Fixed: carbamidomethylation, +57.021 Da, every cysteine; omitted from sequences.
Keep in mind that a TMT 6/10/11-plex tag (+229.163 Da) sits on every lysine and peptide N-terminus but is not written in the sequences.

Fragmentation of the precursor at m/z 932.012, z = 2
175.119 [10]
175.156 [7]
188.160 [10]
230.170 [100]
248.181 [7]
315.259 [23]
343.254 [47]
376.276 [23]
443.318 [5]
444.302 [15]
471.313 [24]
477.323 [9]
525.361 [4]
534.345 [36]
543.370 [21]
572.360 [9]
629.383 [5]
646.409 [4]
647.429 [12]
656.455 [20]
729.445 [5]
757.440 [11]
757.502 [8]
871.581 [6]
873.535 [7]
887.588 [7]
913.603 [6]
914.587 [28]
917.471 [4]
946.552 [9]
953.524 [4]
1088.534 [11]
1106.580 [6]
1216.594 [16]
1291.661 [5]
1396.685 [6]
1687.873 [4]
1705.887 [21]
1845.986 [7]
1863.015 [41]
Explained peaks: tag ion (230.17), b1 (343.25), precursor (1863.02), y3 (534.35), b2 (471.31), y1 (376.28), a1 (315.26), b9 (1216.59), y4 (647.43), b8 (1088.53), b5 (757.44), b3 (572.36), y7 (946.55), y2 (477.32), y8 (1106.58), a2 (443.32), y10 (1291.66), b4 (629.38), a5 (729.45), b6 (917.47)
Interpretation: LQTGQCGNQIGTK
Confidence: very high
Modified residues: only the fixed ones | Chemical formula: C72[13C]8H137N21[15N]2O25S | Theoretical neutral mass: 1862.0086 Da | Bonds covered: 11 of 12 | Cleavage: one end was not made by the enzyme

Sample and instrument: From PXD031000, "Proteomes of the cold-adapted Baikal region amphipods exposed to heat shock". Conditions of this sample: organism: Eulimnogammarus verrucosus; material: whole body; mixed conditions: heat shock (24.6 °C, 24 h), control 6 °C before and after exposition, pooled reference. Proteins were subjected to digestion with trypsin. Instrument used: Q Exactive. Fragment peaks have been charge-reduced to 1+ wherever their charge could be determined.